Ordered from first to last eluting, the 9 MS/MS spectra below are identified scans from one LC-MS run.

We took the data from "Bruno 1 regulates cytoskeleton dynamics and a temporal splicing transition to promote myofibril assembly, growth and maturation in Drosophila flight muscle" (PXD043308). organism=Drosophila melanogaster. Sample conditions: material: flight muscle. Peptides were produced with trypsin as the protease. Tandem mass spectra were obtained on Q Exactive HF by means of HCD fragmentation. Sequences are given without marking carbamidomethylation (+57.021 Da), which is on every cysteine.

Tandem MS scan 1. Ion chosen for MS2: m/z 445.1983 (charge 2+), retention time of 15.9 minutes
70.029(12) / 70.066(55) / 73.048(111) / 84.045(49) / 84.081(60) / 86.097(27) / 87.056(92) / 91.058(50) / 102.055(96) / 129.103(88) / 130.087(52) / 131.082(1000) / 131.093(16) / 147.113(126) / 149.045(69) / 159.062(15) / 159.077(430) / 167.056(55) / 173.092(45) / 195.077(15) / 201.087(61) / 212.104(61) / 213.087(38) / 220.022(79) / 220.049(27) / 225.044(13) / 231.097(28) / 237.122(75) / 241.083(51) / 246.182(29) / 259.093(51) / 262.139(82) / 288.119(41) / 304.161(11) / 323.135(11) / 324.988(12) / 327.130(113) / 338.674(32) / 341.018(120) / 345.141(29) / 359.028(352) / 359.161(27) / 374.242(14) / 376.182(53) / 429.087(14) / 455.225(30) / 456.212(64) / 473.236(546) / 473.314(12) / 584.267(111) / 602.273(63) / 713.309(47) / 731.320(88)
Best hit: SAEEPNDK
Probability correct: 99%
Peak identities:
mz,ion
70.066,imm. P
84.045,imm. E-H2O
84.081,imm. K-NH3
87.056,imm. N
102.055,imm. E
129.103,y1-H2O+
130.087,y1-NH3+
131.082,a2+
147.113,y1+
159.077,b2+
173.092,internal AE-CO
201.087,internal AE
212.104,internal PN
231.097,internal EE-CO
237.122,y4++
241.083,internal EE-H2O
259.093,internal EE
262.139,y2+
288.119,b3+
327.130,internal PND
376.182,y3+
455.225,y4-H2O+
456.212,y4-NH3+
473.236,y4+
584.267,y5-H2O+
602.273,y5+
713.309,y6-H2O+
731.320,y6+

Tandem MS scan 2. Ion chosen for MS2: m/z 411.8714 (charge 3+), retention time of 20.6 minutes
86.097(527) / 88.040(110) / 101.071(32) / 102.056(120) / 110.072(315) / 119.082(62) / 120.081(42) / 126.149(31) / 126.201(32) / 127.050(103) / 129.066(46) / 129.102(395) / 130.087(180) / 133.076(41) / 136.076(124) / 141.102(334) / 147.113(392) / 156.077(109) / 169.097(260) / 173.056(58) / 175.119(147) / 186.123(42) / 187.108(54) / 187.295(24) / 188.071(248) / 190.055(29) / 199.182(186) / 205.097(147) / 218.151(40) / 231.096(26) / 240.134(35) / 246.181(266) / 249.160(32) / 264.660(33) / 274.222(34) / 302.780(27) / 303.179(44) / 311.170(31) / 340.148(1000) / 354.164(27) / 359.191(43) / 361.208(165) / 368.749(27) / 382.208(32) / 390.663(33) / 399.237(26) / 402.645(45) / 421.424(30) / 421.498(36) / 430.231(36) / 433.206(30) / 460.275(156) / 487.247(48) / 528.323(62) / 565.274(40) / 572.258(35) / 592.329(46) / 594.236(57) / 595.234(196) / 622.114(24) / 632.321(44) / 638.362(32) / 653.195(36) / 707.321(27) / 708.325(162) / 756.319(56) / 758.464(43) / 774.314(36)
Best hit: KTEAGDGDVDVK
Probability correct: 99%
Peak identities:
mz,ion
88.040,imm. D
102.056,imm. E
129.102,y1-H2O+
130.087,y1-NH3+
147.113,y1+
246.181,y2+
359.191,b3+
361.208,y3+
430.231,b4+
460.275,y4+
487.247,b5+
632.321,y6+
756.319,b8-H2O+
774.314,b8+

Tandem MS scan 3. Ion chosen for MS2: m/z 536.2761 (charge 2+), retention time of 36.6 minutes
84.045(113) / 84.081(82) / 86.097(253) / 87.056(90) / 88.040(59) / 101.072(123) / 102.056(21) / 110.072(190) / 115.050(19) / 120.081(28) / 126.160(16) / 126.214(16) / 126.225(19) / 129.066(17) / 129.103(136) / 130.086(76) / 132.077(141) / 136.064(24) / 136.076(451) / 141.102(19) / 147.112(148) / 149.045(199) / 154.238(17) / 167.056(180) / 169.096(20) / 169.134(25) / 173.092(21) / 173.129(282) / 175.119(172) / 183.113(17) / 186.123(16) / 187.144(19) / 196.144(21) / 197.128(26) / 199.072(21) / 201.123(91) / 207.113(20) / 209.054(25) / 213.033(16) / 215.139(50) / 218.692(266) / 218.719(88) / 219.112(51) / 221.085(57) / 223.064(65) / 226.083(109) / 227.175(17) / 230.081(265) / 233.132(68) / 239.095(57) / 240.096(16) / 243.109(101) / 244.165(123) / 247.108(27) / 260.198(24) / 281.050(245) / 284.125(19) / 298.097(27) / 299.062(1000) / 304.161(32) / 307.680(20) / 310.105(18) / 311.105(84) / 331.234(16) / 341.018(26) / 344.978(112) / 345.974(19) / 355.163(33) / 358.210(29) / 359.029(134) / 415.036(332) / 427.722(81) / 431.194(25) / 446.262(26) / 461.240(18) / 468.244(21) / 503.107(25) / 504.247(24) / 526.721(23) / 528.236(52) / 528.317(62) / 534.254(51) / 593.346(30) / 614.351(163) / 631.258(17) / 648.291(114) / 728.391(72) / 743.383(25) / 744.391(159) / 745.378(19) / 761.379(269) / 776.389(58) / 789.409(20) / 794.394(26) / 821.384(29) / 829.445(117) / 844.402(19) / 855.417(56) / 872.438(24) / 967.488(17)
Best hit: NQTNPADALK
Probability correct: 90%
Peak identities:
mz,ion
84.045,imm. Q-NH3
84.081,imm. K-NH3
86.097,imm. L/I
87.056,a1+
88.040,imm. D
101.072,imm. Q
129.103,y1-H2O+
130.086,y1-NH3+
147.112,y1+
226.083,b2-NH3+
243.109,b2+
260.198,y2+
307.680,y6++
331.234,y3+
446.262,y4+
614.351,y6+
728.391,y7+
829.445,y8+

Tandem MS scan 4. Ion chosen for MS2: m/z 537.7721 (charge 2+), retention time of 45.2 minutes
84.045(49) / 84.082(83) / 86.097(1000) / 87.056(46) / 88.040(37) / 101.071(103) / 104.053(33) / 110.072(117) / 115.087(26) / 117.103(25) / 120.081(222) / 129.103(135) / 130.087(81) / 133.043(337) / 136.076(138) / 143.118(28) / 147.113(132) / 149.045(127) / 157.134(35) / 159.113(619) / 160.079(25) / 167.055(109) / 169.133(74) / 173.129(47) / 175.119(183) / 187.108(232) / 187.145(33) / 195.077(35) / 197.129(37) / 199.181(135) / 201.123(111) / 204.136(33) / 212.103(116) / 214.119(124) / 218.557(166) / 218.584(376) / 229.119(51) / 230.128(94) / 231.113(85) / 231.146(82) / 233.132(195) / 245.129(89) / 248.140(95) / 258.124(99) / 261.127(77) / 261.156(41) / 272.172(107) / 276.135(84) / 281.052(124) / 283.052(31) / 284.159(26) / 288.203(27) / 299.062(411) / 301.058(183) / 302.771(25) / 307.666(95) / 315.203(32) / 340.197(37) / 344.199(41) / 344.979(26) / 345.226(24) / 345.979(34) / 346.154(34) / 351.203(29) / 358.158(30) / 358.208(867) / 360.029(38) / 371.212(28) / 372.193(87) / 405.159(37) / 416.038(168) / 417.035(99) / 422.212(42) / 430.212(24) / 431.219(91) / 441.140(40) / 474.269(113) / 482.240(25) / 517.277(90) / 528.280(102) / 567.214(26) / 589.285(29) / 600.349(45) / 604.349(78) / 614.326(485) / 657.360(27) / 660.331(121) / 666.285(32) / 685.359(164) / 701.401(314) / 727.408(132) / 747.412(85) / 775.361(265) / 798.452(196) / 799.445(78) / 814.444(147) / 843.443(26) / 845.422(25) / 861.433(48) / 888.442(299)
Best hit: GGVCPFVPGGK
Probability correct: 99%
Peak identities:
mz,ion
84.082,imm. K-NH3
87.056,a2+
120.081,imm. F
129.103,y1-H2O+
130.087,y1-NH3+
133.043,imm. C(cam)
147.113,y1+
187.108,y2-NH3+
204.136,y2+
214.119,b3+
261.156,y3+
340.197,y4-H2O+
351.203,y7++
358.208,y4+
431.219,y8++
604.349,y6+
701.401,y7+
861.433,y8+

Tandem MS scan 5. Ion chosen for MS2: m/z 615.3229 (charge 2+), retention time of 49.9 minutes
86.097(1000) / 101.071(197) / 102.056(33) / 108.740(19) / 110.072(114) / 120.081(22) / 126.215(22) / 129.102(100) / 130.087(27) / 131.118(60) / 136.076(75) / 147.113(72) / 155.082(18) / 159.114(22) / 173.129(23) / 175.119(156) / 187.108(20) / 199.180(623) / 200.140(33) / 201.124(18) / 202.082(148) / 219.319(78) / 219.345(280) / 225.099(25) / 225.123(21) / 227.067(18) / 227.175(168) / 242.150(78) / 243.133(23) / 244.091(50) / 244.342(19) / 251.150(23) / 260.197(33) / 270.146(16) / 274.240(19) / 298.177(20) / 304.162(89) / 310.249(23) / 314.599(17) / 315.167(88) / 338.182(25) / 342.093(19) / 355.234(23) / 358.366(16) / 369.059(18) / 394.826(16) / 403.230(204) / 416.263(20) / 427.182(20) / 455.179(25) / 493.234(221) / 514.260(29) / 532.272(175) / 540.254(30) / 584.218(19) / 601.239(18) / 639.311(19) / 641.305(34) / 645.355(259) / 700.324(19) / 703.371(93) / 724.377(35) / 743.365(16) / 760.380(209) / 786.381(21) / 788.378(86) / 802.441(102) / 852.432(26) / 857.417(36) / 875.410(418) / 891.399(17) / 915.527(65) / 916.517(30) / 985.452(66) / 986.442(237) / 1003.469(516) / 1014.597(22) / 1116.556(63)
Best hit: LLQDDLEVER
Probability correct: 99%
Peak identities:
mz,ion
86.097,imm. L/I
101.071,imm. Q
102.056,imm. E
175.119,y1+
199.180,a2+
225.123,internal LE-H2O
227.175,b2+
242.150,internal LQ
243.133,internal LE
244.091,internal QD
304.162,y2+
355.234,b3+
403.230,y3+
493.234,y8-H2O++
514.260,y4-H2O+
532.272,y4+
645.355,y5+
760.380,y6+
875.410,y7+
985.452,y8-H2O+
986.442,y8-NH3+
1003.469,y8+
1116.556,y9+

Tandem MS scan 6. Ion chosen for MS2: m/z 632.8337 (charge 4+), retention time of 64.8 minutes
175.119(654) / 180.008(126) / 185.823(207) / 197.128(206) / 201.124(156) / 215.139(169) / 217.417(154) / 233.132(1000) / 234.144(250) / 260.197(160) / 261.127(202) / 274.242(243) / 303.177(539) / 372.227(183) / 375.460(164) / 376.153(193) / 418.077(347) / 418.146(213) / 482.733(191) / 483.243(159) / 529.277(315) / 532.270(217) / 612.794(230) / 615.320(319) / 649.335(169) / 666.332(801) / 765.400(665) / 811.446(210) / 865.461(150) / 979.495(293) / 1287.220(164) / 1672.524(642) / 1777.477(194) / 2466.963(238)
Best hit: M(+15.99)IDVAHSHGLFVLLDVVHSHASK
Probability correct: 90%
Peak identities:
mz,ion
197.128,b2-CH4SO+
233.132,a2+
234.144,y2+
261.127,b2+
376.153,b3+
529.277,y5+
612.794,b11++
666.332,y6+
765.400,y7+
811.446,y15++
979.495,y9+

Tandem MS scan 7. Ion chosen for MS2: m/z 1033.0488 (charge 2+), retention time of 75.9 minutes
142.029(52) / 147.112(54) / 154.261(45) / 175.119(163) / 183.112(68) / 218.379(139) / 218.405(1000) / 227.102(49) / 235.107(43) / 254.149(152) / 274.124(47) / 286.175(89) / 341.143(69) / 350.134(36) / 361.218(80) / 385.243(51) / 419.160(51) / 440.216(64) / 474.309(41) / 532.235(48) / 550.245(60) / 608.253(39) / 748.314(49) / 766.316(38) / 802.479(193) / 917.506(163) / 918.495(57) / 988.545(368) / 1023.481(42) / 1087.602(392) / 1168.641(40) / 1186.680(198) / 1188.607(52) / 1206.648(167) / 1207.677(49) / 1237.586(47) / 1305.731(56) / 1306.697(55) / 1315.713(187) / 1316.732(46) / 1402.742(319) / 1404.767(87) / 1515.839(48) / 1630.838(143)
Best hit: LSAYDLSEVVADQSILSVR
Probability correct: 99%
Peak identities:
mz,ion
175.119,y1+
183.112,b2-H2O+
235.107,internal AY
254.149,b3-H2O+
350.134,internal AYD
361.218,y3+
474.309,y4+
532.235,b5-H2O+
550.245,b5+
802.479,y7+
917.506,y8+
988.545,y9+
1087.602,y10+
1186.680,y11+
1315.713,y12+
1402.742,y13+
1515.839,y14+
1630.838,y15+

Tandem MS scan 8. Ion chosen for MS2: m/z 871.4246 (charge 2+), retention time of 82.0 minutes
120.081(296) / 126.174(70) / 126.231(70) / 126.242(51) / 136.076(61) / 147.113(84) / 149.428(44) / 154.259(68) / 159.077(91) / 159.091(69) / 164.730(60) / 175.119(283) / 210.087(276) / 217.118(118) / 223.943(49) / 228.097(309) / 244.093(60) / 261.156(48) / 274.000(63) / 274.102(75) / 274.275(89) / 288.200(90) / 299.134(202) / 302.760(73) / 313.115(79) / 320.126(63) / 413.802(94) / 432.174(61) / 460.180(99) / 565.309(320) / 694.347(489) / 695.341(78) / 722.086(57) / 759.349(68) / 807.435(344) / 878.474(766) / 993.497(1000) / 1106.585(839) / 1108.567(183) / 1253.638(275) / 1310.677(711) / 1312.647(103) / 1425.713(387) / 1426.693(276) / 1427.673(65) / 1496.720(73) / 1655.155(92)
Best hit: ASSADGFLDAIENYIR
Probability correct: 99%
Peak identities:
mz,ion
120.081,imm. F
136.076,imm. Y
159.077,b2+
175.119,y1+
228.097,b3-H2O+
244.093,internal EN
274.102,internal SAD
288.200,y2+
299.134,b4-H2O+
320.126,internal DGF
432.174,b5+
565.309,y4+
694.347,y5+
807.435,y6+
878.474,y7+
993.497,y8+
1106.585,y9+
1253.638,y10+
1310.677,y11+
1425.713,y12+
1496.720,y13+

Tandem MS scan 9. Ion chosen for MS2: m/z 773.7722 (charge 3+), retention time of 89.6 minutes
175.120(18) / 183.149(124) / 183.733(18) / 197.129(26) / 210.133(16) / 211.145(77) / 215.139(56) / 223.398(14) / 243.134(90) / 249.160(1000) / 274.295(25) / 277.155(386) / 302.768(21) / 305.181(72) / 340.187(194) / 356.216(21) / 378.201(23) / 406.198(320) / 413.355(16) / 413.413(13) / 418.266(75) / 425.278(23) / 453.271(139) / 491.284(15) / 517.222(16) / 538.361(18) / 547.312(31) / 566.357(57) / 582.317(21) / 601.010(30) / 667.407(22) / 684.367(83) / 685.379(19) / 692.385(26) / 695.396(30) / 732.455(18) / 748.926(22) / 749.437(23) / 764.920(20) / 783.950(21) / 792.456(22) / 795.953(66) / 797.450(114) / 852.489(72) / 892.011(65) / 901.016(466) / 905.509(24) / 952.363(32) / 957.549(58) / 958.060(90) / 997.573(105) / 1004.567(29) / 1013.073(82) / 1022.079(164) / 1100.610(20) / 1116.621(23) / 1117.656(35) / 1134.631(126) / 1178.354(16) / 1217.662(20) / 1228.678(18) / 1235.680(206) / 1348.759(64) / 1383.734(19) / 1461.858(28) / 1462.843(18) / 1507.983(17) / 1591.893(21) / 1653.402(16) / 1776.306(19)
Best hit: YIELPIELITHTVLHELSAK
Probability correct: 99%
Peak identities:
mz,ion
183.149,internal LP-CO
197.129,internal IT-H2O
211.145,internal LP
215.139,internal IT
243.134,internal IE
249.160,a2+
277.155,b2+
305.181,y3+
340.187,internal ELP
356.216,internal IEL
378.201,a3+
406.198,b3+
418.266,y4+
453.271,internal IELP
547.312,y5+
566.357,internal PIELI
667.407,internal PIELIT
684.367,y6+
795.953,y14++
797.450,y7+
852.489,y15++
892.011,y16-H2O++
901.016,y16++
957.549,y17++
997.573,y9+
1013.073,y18-H2O++
1022.079,y18++
1116.621,y10-H2O+
1134.631,y10+
1217.662,y11-H2O+
1235.680,y11+
1348.759,y12+
1461.858,y13+